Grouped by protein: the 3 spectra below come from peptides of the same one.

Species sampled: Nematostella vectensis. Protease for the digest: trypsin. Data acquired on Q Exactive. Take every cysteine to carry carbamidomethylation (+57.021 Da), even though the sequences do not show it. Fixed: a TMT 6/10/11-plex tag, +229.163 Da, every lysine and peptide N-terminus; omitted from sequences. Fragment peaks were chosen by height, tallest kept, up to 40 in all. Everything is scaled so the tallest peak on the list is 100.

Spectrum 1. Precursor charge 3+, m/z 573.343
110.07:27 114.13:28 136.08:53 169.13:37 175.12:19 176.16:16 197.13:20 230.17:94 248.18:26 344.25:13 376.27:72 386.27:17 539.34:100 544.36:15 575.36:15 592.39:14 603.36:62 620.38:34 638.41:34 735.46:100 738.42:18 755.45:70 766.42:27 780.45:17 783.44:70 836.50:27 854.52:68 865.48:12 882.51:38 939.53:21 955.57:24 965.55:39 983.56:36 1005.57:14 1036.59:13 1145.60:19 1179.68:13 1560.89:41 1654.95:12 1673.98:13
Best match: RPHYVTPVYK
Match confidence: 0.99
Fragment ions: y1 +K = 376.27 | y2 +Y = 539.34 | y3 +V = 638.41 | y4 +P = 735.46 | y5 +T = 836.50 | b1 +R = 386.27 | b3 +PH = 620.38 | b4 +Y = 783.44 | b5 +V = 882.51 | b6 +T = 983.56 | b8 +PV = 1179.68 | b3-NH3 = 603.36 | b4-NH3 = 766.42 | b5-NH3 = 865.48 | b6-H2O = 965.55 | a3 = 592.39 | a4 = 755.45 | a5 = 854.52 | a6 = 955.57 | internal-PV-CO = 169.13 | internal-PV = 197.13 | Imm-H = 110.07 | Imm-Y = 136.08 | intact tag = 230.17

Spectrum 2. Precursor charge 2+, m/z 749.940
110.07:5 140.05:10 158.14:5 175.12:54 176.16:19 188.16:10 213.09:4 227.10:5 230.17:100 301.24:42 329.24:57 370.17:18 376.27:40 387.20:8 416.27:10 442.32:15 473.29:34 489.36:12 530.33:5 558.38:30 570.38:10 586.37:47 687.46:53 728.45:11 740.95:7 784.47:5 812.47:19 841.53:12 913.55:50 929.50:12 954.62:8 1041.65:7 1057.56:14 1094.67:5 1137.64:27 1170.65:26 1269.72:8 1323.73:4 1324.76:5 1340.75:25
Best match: VIQGTLLSAPDR
Match confidence: 0.99
Fragment ions: y1 +R = 175.12 | y3 +PD = 387.20 | y9 = 929.50 | y10 +Q = 1057.56 | y11 +I = 1170.65 | b1 +V = 329.24 | b2 +I = 442.32 | b3 +Q = 570.38 | b5 +GT = 728.45 | b6 +L = 841.53 | b7 +L = 954.62 | b8 +S = 1041.65 | b11 +APD = 1324.76 | y3-NH3 = 370.17 | b9-H2O = 1094.67 | a1 = 301.24 | intact tag = 230.17

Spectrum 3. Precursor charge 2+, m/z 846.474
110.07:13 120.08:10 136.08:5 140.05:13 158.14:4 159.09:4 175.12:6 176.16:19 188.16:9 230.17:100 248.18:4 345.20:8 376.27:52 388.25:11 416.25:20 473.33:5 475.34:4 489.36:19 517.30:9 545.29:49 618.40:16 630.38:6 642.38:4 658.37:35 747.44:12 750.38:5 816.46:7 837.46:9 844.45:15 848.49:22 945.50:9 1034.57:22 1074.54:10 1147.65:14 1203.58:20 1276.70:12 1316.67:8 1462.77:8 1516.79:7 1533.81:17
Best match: WELWTEEIK
Match confidence: 0.99
Fragment ions: y1 +K = 376.27 | y2 +I = 489.36 | y3 +E = 618.40 | y4 +E = 747.44 | y5 +T = 848.49 | y6 +W = 1034.57 | y7 +L = 1147.65 | y8 +E = 1276.70 | b1 +W = 416.25 | b2 +E = 545.29 | b3 +L = 658.37 | b4 +W = 844.45 | b5 +T = 945.50 | b6 +E = 1074.54 | b7 +E = 1203.58 | b8 +I = 1316.67 | a1 = 388.25 | a2 = 517.30 | a3 = 630.38 | a4 = 816.46 | precursor-H2O^2 = 837.46 | Imm-W = 159.09 | intact tag = 230.17

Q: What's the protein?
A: Dynein axonemal heavy chain 7 (NEMVEDRAFT_v1g161999, A7RRR2).